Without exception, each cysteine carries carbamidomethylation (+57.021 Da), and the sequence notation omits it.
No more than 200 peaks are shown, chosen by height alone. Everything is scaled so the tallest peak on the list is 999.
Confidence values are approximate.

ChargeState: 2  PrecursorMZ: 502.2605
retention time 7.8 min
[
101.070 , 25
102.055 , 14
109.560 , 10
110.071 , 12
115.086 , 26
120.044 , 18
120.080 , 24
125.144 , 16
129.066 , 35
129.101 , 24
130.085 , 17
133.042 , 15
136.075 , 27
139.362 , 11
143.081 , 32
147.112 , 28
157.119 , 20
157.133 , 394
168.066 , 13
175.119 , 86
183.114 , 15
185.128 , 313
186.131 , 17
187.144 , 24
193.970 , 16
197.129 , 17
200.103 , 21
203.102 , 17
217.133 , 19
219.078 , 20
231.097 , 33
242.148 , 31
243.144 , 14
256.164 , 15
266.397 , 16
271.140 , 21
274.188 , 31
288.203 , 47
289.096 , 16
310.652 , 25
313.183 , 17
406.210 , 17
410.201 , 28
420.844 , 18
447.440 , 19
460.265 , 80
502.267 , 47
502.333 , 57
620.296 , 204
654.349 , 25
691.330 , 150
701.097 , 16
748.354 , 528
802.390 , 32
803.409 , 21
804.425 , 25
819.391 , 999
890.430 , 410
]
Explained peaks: {"175.12": "y1 +R", "274.19": "y2 +V", "460.27": "y3 +W", "620.30": "y4 +C", "310.65": "y4 2+", "691.33": "y5 +A", "748.35": "y6 +G", "819.39": "y7 +A", "410.20": "y7 2+", "890.43": "y8 +A", "185.13": "b2 +LA", "256.16": "b3 +A", "313.18": "b4 +G", "157.13": "a2", "101.07": "internal-AG-CO", "115.09": "internal-AA-CO", "129.07": "internal-AG", "143.08": "internal-AA", "200.10": "internal-AAG", "271.14": "internal-AAGA", "289.10": "internal-GAC", "133.04": "imm C(cam)", "186.13": "b2 isotope"}
ID: LAAGACWVR
ID confidence: near certain, 99%
Mods: only the fixed ones; Chemical formula: C44H70N14O11S; Matched intensity: 82%; Cleavages seen: 8 of 8; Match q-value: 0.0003; Observed mass: 1002.506 Da; Order not shown by the fragments: none

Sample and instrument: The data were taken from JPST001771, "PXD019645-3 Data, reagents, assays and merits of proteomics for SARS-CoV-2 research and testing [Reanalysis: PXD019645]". Recorded for this sample: material: cells. The protease here was trypsin. Instrument = Orbitrap Fusion Lumos.